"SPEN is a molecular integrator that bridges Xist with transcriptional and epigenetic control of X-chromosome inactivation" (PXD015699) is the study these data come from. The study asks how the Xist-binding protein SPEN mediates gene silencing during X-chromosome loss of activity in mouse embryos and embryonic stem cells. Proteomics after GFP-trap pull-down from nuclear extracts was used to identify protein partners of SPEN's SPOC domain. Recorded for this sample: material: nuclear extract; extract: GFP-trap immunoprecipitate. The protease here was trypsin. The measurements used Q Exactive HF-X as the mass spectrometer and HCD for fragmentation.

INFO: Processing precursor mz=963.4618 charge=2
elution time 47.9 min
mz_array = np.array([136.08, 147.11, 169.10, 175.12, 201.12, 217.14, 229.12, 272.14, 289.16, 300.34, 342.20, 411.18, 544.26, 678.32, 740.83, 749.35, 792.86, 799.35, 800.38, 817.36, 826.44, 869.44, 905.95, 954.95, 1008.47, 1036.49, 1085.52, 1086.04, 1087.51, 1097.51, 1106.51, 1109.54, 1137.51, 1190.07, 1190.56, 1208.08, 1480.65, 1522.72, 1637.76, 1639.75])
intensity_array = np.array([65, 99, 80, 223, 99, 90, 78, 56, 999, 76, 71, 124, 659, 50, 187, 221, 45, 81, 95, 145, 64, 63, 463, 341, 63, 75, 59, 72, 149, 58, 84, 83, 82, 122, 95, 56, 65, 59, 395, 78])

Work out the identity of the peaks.
y1 175.12
a2 201.12
b2 229.12
y2-NH3 272.14
y2 289.16
b3 342.20
int PPTD 411.18
y9++ 544.26
y13-NH3++ 740.83
y13++ 749.35
y14++ 792.86
y7-H2O 799.35
y7 817.36
y16++ 905.95
p-NH3++ 954.95
y9 1087.51
y13-NH3 1480.65
b14 1522.72
b15 1637.76

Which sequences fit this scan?
DLLSPPTDNRPGQMDNR [confident]

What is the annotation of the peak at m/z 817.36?
The ion observed at m/z 817.36 is y7. It represents the last 7 residues (PGQMDNR), charge 1+.

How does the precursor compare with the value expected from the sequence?
The error is +1.5 ppm relative to the theoretical m/z of 963.4603.

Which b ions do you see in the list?
b2, b3, b14 and b15.